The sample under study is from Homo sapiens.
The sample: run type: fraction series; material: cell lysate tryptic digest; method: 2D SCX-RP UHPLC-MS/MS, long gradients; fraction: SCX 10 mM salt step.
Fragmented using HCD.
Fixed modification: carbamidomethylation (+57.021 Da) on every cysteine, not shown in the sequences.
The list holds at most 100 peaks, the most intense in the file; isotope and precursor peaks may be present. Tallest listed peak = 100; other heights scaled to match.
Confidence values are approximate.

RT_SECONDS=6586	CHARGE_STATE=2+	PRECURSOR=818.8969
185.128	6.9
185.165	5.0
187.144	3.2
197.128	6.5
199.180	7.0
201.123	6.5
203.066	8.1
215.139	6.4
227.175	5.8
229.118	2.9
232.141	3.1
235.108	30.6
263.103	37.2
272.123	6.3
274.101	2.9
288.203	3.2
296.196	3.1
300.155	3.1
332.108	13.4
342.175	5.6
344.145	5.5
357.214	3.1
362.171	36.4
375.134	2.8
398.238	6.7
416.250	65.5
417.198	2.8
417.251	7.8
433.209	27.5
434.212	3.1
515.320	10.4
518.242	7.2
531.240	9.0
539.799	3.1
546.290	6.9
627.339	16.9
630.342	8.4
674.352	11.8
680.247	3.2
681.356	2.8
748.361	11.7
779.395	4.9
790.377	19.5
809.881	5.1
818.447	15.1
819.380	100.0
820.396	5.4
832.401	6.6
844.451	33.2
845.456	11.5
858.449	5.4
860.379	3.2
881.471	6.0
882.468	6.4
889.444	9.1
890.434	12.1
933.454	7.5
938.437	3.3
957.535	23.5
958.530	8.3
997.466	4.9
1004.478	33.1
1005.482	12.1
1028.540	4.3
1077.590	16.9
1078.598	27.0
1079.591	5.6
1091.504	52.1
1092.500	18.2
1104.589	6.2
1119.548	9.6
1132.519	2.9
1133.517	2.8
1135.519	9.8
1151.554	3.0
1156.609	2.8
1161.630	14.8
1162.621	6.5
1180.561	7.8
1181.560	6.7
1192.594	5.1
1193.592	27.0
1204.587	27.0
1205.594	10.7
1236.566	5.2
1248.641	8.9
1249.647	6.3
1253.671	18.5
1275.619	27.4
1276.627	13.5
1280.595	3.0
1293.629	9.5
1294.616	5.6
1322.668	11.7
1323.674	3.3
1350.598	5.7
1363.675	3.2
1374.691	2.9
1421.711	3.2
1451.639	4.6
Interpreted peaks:
* 185.128 = internal AL
* 197.128 = internal VP
* 201.123 = y2-NH3
* 203.066 = internal SD
* 235.108 = a2
* 263.103 = b2
* 362.171 = b3
* 375.134 = internal DVC
* 398.238 = y4-H2O
* 416.250 = y4
* 417.251 = y4 13C
* 433.209 = b4
* 434.212 = b4 13C
* 515.320 = y5
* 546.290 = b5
* 630.342 = y6
* 790.377 = y7
* 889.444 = y8
* 1004.478 = y9
* 1005.482 = y9 13C
* 1091.504 = y10
* 1092.500 = y10 13C
* 1204.587 = y11
* 1205.594 = y11 13C
* 1275.619 = y12
* 1276.627 = y12 13C
* 1374.691 = y13
Interpretation: DFVALSDVCDVPTAK
Posterior probability: 0.99
Formula: C71H113N17O25S
Theoretical neutral mass: 1635.7814 Da
Error: -1.3 ppm
Organism: Homo sapiens
Order taken from the database: D1-F2, P12-K15